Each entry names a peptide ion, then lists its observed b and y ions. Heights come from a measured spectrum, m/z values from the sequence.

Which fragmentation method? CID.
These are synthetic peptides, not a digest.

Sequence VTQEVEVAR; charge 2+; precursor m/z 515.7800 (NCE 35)
175.119,17.7 <y1>
201.123,11.8 <b2>
246.156,17.7 <y2>
345.224,23.5 <y3>
415.722,100.0 <y7++>
458.225,41.2 <b4>
466.246,41.2 <y8++>
474.267,52.9 <y4>
557.293,17.7 <b5>
573.336,35.3 <y5>
686.336,11.8 <b6>
702.378,41.2 <y6>
785.404,5.9 <b7>
830.437,47.1 <y7>
856.441,5.9 <b8>

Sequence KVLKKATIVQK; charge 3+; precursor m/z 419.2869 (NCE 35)
147.113,5.8 <y1>
275.171,1.9 <y2>
299.226,13.5 <b5++>
330.208,1.9 <y6++>
334.745,7.7 <b6++>
341.255,11.5 <b3>
374.240,9.6 <y3>
385.268,9.6 <b7++>
394.255,21.2 <y7++>
441.810,5.8 <b8++>
458.303,7.7 <y8++>
469.350,11.5 <b4>
487.324,15.4 <y4>
491.345,9.6 <b9++>
514.845,32.7 <y9++>
555.374,36.5 <b10++>
564.379,100.0 <y10++>
588.372,9.6 <y5>
659.409,15.4 <y6>
787.504,3.8 <y7>

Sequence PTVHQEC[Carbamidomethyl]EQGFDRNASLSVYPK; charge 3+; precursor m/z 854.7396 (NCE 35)
244.166,5.0 <y2>
407.229,8.0 <y3>
435.235,4.0 <b4>
489.766,1.0 <y9++>
491.208,1.0 <b8++>
563.294,4.0 <b5>
567.817,13.0 <y10++>
593.329,4.0 <y5>
625.330,1.0 <y11++>
692.336,4.0 <b6>
698.865,2.0 <y12++>
706.413,3.0 <y6>
714.796,2.0 <b12++>
727.375,7.0 <y13++>
791.405,17.0 <y14++>
792.847,6.0 <b13++>
793.445,6.0 <y7>
864.483,1.0 <y8>
885.387,6.0 <b15++>
928.903,5.0 <b16++>
935.941,19.0 <y16++>
978.525,3.0 <y9>
981.409,6.0 <b8>
985.445,13.0 <b17++>
1000.463,35.0 <y17++>
1028.961,13.0 <b18++>
1064.492,54.0 <y18++>
1078.495,38.0 <b19++>
1109.468,4.0 <b9>
1133.021,57.0 <y19++>
1134.627,14.0 <y10>
1160.027,100.0 <b20++>
1182.556,13.0 <y20++>
1233.079,3.0 <y21++>
1313.558,2.0 <b11>
1428.585,5.0 <b12>

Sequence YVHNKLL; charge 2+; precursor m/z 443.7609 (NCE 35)
132.102,4.0 <y1>
245.186,8.0 <y2>
263.139,19.0 <b2>
312.695,100.0 <y5++>
321.672,2.0 <b5++>
362.229,14.0 <y6++>
373.281,4.0 <y3>
378.214,83.0 <b6++>
400.198,16.0 <b3>
487.324,18.0 <y4>
514.241,3.0 <b4>
624.383,71.0 <y5>
642.336,15.0 <b5>
723.451,3.0 <y6>
755.420,16.0 <b6>

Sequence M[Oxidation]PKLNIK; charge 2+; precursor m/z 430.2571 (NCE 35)
147.113,24.4 <y1>
245.095,26.8 <b2>
260.197,9.8 <y2>
300.662,2.4 <b5++>
308.213,26.8 <y5++>
356.739,29.3 <y6++>
373.190,7.3 <b3>
374.240,14.6 <y3>
486.274,4.9 <b4>
487.324,82.9 <y4>
600.317,19.5 <b5>
615.419,100.0 <y5>
712.472,21.9 <y6>
713.401,75.6 <b6>

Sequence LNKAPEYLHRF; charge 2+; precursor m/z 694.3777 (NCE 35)
228.134,2.0 <b2>
322.187,4.0 <y2>
356.229,8.0 <b3>
427.266,30.0 <b4>
459.246,6.0 <y3>
481.248,4.0 <y7++>
516.767,2.0 <y8++>
524.319,3.0 <b5>
572.330,5.0 <y4>
580.814,23.0 <y9++>
611.838,22.0 <b10++>
637.836,5.0 <y10++>
653.362,5.0 <b6>
735.394,8.0 <y5>
816.425,2.0 <b7>
864.436,1.0 <y6>
929.509,3.0 <b8>
961.489,100.0 <y7>
1032.526,31.0 <y8>
1066.568,5.0 <b9>
1160.621,3.0 <y9>

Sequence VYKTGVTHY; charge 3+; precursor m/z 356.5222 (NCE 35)
182.081,3.0 <y1>
260.132,1.0 <y4++>
263.139,3.0 <b2>
324.689,2.0 <b6++>
339.166,2.0 <y6++>
403.214,22.0 <y7++>
420.188,5.0 <y3>
443.743,5.0 <b8++>
484.745,100.0 <y8++>
549.303,1.0 <b5>
576.278,2.0 <y5>
677.325,6.0 <y6>

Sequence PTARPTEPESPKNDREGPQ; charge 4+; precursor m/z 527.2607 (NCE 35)
199.108,2.0 <b2>
244.129,2.0 <y2>
301.151,1.0 <y3>
377.198,7.0 <b7++>
408.186,1.0 <y7++>
425.725,3.0 <b8++>
426.246,3.0 <b4>
431.226,1.0 <b12+++>
451.885,8.0 <y12+++>
469.241,2.0 <b13+++>
472.233,4.0 <y8++>
490.246,9.0 <b9++>
494.899,5.0 <y13+++>
507.583,5.0 <b14+++>
520.760,5.0 <y9++>
533.762,5.0 <b10++>
559.617,2.0 <b15+++>
564.276,6.0 <y10++>
582.288,2.0 <b11++>
586.294,3.0 <y5>
602.631,3.0 <b16+++>
612.966,2.0 <y16+++>
621.638,7.0 <b17+++>
624.346,2.0 <b6>
628.797,2.0 <y11++>
636.645,18.0 <y17+++>
646.336,2.0 <b12++>
653.989,2.0 <b18+++>
670.328,100.0 <y18+++>
677.323,22.0 <y12++>
701.321,4.0 <y6>
741.845,1.0 <y13++>
753.389,8.0 <b7>
815.364,9.0 <y7>
840.895,2.0 <y15++>

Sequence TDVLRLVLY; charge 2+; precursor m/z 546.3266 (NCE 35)
182.081,34.0 <y1>
217.082,6.4 <b2>
295.165,61.7 <y2>
316.150,4.3 <b3>
394.234,4.3 <y3>
399.248,14.9 <b7++>
429.234,6.4 <b4>
438.289,4.3 <y7++>
455.790,61.7 <b8++>
495.803,4.3 <y8++>
507.318,6.4 <y4>
585.336,6.4 <b5>
663.419,6.4 <y5>
698.420,12.8 <b6>
776.503,8.5 <y6>
797.488,100.0 <b7>
875.571,12.8 <y7>
910.572,85.1 <b8>

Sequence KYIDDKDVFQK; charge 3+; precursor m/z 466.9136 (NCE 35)
147.113,2.0 <y1>
275.171,3.0 <y2>
292.166,1.0 <b2>
318.671,2.0 <y5++>
382.719,11.0 <y6++>
405.250,3.0 <b3>
422.240,12.0 <y3>
439.716,8.0 <b7++>
440.232,100.0 <y7++>
489.251,2.0 <b8++>
497.746,3.0 <y8++>
520.277,32.0 <b4>
521.308,15.0 <y4>
554.288,7.0 <y9++>
562.785,2.0 <b9++>
626.814,8.0 <b10++>
635.304,32.0 <b5>
636.335,36.0 <y5>
763.398,1.0 <b6>
764.430,2.0 <y6>